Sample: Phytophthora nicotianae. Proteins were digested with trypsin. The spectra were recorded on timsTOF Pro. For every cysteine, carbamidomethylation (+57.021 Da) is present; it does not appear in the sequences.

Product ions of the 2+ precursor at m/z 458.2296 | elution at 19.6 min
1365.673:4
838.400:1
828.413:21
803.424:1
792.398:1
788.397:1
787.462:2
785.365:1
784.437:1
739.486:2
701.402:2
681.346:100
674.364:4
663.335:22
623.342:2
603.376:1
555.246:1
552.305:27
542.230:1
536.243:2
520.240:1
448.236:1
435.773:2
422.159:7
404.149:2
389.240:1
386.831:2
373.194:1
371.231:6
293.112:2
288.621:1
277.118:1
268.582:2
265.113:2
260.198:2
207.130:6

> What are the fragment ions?
y2 (260.198), int. FE (277.118), int. EY (293.112), y3-H2O (371.231), y3 (389.240), int. EYE-H2O (404.149), int. EYE (422.159), y4 (552.305), y5-H2O (663.335), y5 (681.346), y6 (828.413)

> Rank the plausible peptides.
SFEYELK
P(correct): 0.99

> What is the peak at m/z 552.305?
The peak at m/z 552.305 comes from y4, that is, the last 4 residues (YELK), charge 1+.